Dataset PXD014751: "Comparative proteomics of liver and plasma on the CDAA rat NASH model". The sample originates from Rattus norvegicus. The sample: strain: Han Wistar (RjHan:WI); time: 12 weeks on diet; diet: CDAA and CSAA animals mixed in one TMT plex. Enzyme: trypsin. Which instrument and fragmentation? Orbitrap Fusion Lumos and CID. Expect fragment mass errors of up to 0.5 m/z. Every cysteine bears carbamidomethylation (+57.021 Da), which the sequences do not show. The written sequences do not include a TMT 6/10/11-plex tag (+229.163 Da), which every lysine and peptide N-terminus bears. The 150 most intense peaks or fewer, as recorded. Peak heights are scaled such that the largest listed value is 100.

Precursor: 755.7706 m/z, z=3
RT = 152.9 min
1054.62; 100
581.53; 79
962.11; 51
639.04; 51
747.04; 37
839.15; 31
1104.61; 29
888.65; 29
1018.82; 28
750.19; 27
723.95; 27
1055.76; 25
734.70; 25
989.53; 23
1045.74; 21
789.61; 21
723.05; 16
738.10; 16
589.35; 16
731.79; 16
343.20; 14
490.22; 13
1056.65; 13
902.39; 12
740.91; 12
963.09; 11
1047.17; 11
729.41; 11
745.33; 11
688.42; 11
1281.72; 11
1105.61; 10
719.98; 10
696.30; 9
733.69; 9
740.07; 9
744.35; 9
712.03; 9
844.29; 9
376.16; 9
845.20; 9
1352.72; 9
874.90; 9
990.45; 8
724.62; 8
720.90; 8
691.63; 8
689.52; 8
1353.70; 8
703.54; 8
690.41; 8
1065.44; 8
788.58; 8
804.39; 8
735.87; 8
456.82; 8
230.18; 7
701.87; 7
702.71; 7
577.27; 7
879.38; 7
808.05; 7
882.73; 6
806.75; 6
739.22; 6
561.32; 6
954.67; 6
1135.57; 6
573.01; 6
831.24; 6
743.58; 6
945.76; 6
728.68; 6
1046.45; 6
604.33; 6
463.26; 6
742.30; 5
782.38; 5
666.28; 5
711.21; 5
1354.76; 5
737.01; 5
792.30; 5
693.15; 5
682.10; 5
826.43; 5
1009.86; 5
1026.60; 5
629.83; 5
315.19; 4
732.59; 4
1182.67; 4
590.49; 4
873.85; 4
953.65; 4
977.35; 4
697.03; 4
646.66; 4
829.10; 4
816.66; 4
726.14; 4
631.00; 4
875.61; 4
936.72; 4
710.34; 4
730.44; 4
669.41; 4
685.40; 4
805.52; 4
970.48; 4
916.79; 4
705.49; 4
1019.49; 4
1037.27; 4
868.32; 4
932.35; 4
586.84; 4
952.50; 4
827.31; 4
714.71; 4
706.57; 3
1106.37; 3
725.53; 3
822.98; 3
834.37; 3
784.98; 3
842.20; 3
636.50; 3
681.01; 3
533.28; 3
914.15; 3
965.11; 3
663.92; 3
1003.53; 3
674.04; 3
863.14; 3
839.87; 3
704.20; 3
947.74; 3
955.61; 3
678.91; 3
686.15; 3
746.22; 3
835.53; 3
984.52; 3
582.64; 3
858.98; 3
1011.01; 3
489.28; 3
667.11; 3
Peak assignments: 376.16 y1; 463.26 y2; 577.27 y3; 804.39 y5; 581.53 y6²⁺; 639.04 y7²⁺; 696.30 y8²⁺; 789.61 y10²⁺; 839.15 y11²⁺; 888.65 y12²⁺; 962.11 y13²⁺; 343.20 b1; 490.22 b2; 589.35 b3; 688.42 b4; 745.33 b5; 989.53 b7; 1104.61 b8; 731.79 b9²⁺; 902.39 b12²⁺; 315.19 a1; 561.32 a3; 590.49 b3 M+1; 746.22 b5 M+1; 805.52 y5 M+1; 990.45 b7 M+1; 1105.61 b8 M+1
Rank 1: LFVVGEDDKNLNSK
Reliability: 0.99
Also possible: n/a
Formula: C93[13C]12H172N21[15N]3O30; Monoisotopic mass: 2264.2985 Da; Cleavages seen: 12 of 13; Species: Rattus norvegicus